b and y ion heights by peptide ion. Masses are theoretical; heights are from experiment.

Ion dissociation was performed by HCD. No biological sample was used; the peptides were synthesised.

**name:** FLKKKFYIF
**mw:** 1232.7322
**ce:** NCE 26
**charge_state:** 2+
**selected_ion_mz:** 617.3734
166.09|6% "y1"
261.16|6% "b2"
279.17|9% "y2"
478.29|6% "b7^2"
487.30|14% "y7^2"
517.35|2% "b4"
534.83|100% "b8^2"
543.84|11% "y8^2"
645.44|2% "b5"
717.40|4% "y5"
792.51|4% "b6"
845.49|9% "y6"
955.58|11% "b7"
973.59|13% "y7"
1068.66|4% "b8"

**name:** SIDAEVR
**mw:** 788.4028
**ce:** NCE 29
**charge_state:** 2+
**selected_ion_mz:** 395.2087
175.12|11% "y1"
201.12|12% "b2"
274.19|20% "y2"
316.15|2% "b3"
403.23|4% "y3"
474.27|22% "y4"
589.29|100% "y5"

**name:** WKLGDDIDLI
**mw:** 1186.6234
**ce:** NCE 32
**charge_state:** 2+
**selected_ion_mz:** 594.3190
132.10|47% "y1"
245.19|17% "y2"
315.18|11% "b2"
428.27|11% "b3"
472.23|10% "b8^2"
600.31|7% "b5"
715.34|15% "b6"
828.43|10% "b7"
943.45|100% "b8"
1056.54|28% "b9"

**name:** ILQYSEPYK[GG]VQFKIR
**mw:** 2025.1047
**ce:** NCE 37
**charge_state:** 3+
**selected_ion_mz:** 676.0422
175.12|25% "y1"
227.18|20% "b2"
288.20|13% "y2"
355.23|10% "b3"
416.30|17% "y3"
516.82|11% "y7^2"
518.30|1% "b4"
563.37|30% "y4"
598.35|18% "y8^2"
646.88|100% "y9^2"
691.42|54% "y5"
711.40|2% "y10^2"
754.91|7% "y11^2"
790.49|71% "y6"
836.45|6% "y12^2"
900.48|1% "y13^2"
1032.63|33% "y7"
1195.69|18% "y8"
1292.75|62% "y9"
1421.79|5% "y10"
1508.82|12% "y11"
1671.89|2% "y12"

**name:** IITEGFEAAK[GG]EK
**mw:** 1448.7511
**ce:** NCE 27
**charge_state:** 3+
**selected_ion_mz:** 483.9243
147.11|7% "y1"
227.18|43% "b2"
259.65|1% "y3^2"
276.16|18% "y2"
295.17|7% "y4^2"
328.22|5% "b3"
330.69|13% "y5^2"
395.21|2% "y6^2"
457.27|3% "b4"
468.74|4% "y7^2"
497.25|11% "y8^2"
514.29|20% "b5"
518.29|61% "y3"
561.77|10% "y9^2"
589.33|83% "y4"
612.30|57% "y10^2"
660.37|100% "y5"
661.36|38% "b6"
668.84|15% "y11^2"
789.41|43% "y6"
790.40|25% "b7"
861.44|3% "b8"
936.48|10% "y7"
993.50|52% "y8"
1122.54|5% "y9"
1223.59|2% "y10"

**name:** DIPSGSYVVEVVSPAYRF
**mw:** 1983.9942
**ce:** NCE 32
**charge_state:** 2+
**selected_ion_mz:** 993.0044
166.09|1% "y1"
229.12|8% "b2"
322.19|6% "y2"
326.17|3% "b3"
470.22|2% "b5"
485.25|5% "y3"
556.29|3% "y4"
557.26|3% "b6"
653.34|65% "y5"
720.32|8% "b7"
740.37|95% "y6"
819.39|30% "b8"
839.44|72% "y7"
878.95|32% "y16^2"
918.46|19% "b9"
938.51|59% "y8"
1047.50|4% "b10"
1067.55|88% "y9"
1146.57|2% "b11"
1166.62|100% "y10"
1265.69|42% "y11"
1428.75|12% "y12"
1515.78|2% "y13"
1572.81|1% "y14"

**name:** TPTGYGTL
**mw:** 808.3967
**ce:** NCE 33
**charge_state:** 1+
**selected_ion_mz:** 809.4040
132.10|7% "y1"
199.11|89% "b2"
233.15|20% "y2"
290.17|16% "y3"
300.16|33% "b3"
357.18|100% "b4"
453.23|9% "y4"
510.26|9% "y5"
520.24|60% "b5"
577.26|35% "b6"
611.30|13% "y6"
678.31|25% "b7"
708.36|67% "y7"